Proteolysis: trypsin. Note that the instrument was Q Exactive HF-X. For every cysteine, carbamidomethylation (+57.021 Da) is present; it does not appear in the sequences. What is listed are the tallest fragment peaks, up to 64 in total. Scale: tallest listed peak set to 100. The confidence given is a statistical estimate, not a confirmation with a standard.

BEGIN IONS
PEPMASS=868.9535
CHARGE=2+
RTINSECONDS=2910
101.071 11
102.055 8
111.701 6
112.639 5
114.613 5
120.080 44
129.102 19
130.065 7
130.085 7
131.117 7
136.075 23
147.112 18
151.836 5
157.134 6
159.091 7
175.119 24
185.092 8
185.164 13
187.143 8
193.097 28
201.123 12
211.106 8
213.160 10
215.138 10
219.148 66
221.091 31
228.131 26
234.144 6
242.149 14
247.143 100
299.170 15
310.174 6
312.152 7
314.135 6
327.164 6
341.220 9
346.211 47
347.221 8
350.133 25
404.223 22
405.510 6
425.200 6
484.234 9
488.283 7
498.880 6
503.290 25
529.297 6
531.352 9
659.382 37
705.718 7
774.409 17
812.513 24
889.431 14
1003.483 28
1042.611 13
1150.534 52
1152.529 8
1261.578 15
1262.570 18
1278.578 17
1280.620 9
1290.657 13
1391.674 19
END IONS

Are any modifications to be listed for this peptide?
Nope.

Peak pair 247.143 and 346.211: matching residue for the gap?
For a gap of 99.068, the match is valine (V), with residue mass 99.068.

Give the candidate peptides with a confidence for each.
FVVLQFNDDGVVTQR, confident

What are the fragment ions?
m/z 175.119: y1
m/z 404.223: y3
m/z 503.290: y4
m/z 659.382: y6
m/z 774.409: y7
m/z 889.431: y8
m/z 1003.483: y9
m/z 1150.534: y10
m/z 1278.578: y11
m/z 1391.674: y12
m/z 247.143: b2
m/z 346.211: b3
m/z 1261.578: y11-NH3
m/z 219.148: a2
m/z 185.164: int. VL-CO
m/z 201.123: int. VT
m/z 213.160: int. VL
m/z 242.149: int. LQ
m/z 488.283: int. VLQF
m/z 101.071: immonium Q
m/z 120.080: immonium F